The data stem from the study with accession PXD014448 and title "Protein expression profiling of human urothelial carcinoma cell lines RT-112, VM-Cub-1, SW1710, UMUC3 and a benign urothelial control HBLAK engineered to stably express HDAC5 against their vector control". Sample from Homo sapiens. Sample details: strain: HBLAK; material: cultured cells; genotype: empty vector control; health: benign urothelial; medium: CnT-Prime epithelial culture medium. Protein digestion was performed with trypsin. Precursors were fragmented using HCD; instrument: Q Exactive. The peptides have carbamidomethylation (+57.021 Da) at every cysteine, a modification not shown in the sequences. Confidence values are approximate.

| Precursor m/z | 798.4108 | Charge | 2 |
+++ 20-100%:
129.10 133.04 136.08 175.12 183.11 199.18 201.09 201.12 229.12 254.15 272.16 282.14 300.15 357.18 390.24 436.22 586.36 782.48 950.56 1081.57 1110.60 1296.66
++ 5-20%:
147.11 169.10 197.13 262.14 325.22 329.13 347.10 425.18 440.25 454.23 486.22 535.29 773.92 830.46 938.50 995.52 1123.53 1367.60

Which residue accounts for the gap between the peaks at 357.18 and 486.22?
The gap amounts to 129.04; the matching residue is glutamate (E) at residue mass 129.04.

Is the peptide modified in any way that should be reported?
Yes, specifically acetylation on the N-terminus.

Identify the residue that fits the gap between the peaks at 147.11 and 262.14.
Between the peaks lies a gap of 115.03, matching aspartate (D), for which the residue mass is 115.03.

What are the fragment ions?
147.11 [y1], 262.14 [y2], 390.24 [y3], 586.36 [y5], 782.48 [y7], 950.56 [y9], 1110.60 [y10], 1296.66 [y12], 201.09 [b2], 300.15 [b3], 357.18 [b4], 486.22 [b5], 129.10 [y1-H2O], 282.14 [b3-H2O], 272.16 [a3], 169.10 [internal-PA], 197.13 [internal-PV], 325.22 [internal-PVK], 329.13 [internal-CPA], 347.10 [internal-GEC], 440.25 [internal-PVKD], 133.04 [Imm-C(cam)]

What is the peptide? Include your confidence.
#1 [+42.0106]-ASVGECPAPVPVKDK | confident